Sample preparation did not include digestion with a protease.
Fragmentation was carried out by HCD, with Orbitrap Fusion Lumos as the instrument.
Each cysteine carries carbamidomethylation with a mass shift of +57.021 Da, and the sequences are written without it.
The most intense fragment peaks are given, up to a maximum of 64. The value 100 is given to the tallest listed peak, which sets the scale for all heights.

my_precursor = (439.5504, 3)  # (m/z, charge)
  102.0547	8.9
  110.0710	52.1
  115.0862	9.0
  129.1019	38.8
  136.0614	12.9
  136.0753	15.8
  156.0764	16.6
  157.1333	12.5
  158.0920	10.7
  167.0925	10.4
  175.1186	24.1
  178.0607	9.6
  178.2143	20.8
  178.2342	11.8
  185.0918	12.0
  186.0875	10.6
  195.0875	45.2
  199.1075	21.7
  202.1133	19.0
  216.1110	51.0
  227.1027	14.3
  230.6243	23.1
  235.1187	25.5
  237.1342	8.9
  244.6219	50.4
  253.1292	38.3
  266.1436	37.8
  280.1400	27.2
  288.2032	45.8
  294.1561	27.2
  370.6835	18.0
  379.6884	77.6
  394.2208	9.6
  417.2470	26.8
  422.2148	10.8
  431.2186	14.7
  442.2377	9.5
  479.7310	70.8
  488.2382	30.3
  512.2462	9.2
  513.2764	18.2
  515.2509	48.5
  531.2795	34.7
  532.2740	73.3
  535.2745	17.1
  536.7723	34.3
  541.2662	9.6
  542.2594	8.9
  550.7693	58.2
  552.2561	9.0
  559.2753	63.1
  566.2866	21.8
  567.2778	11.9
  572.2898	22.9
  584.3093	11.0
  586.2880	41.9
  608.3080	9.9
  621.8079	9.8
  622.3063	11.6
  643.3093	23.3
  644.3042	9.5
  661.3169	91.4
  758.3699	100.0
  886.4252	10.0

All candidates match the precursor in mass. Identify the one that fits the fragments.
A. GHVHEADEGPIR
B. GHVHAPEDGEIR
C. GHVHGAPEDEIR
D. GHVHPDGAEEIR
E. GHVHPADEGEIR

Candidate C, GHVHGAPEDEIR. Compare the matched b and y ions: 8 for A, 9 for B, 17 for C, 9 for D and 9 for E.

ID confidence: 0.99
Peak annotations:
- 175.1186: y1
- 288.2032: y2
- 417.2470: y3
- 532.2740: y4
- 661.3169: y5
- 758.3699: y6
- 379.6884: y6++
- 886.4252: y8
- 512.2462: y9++
- 195.0875: b2
- 294.1561: b3
- 431.2186: b4
- 216.1110: b4++
- 488.2382: b5
- 244.6219: b5++
- 559.2753: b6
- 280.1400: b6++
- 158.0920: y1-NH3
- 515.2509: y4-NH3
- 643.3093: y5-H2O
- 370.6835: y6-H2O++
- 541.2662: b6-H2O
- 167.0925: a2
- 531.2795: a6
- 199.1075: internal PE-CO
- 227.1027: internal PE
- 237.1342: internal HV
- 102.0547: imm E
- 110.0710: imm H